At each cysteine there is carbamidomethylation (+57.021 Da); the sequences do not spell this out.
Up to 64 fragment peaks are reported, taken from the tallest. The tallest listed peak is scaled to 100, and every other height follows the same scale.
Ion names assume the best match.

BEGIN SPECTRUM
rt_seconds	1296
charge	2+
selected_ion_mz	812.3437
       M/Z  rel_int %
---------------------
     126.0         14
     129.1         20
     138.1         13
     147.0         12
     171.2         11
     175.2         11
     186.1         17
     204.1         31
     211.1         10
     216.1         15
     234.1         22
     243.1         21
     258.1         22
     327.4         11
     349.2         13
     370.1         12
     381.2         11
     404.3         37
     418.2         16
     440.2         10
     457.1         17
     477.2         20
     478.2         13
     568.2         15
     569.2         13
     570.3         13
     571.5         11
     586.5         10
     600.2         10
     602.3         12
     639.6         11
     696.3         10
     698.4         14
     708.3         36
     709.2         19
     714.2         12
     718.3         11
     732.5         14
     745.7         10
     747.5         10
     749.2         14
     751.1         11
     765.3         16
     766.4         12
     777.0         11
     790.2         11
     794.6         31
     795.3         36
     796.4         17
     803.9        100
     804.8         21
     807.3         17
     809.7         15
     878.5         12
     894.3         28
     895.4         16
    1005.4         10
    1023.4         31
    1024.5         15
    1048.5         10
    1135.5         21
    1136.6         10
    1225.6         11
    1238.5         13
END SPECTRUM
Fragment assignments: y(1)-H2O (138.1), y(2) (243.1), b(2) (258.1), b(3) (418.2), y(4) (477.2), y(10) 2+ (568.2), a(7) (718.3), y(13) 2+ (732.5), y(6) (765.3), y(7) (878.5), y(9) (1048.5), y(10) (1135.5), y(10) iso1 (1136.6)
Potential peptides:
1. CPCASGLLCQPHSH, 0.99
Mods: only the fixed ones | Chemical formula: C65H102N22O21S3 | Calculated monoisotopic mass: 1622.6752 Da | Error: -1.4 ppm | Matched intensity: 18% | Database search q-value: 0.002 | Protein match: Dickkopf-related protein 3 (DKK3, Q9UBP4) | Organism: Homo sapiens | Specificity: one end was not made by the enzyme | Stretches of unproven order: G6-L7, C9-Q10, P11-H12, S13-H14

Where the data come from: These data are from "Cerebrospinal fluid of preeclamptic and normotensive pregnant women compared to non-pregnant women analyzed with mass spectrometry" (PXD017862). This sample is of Homo sapiens origin. The proteins underwent trypsin digestion. How were the spectra acquired? On Orbitrap Fusion Lumos, using HCD. Expect fragment mass errors of up to 0.5 m/z.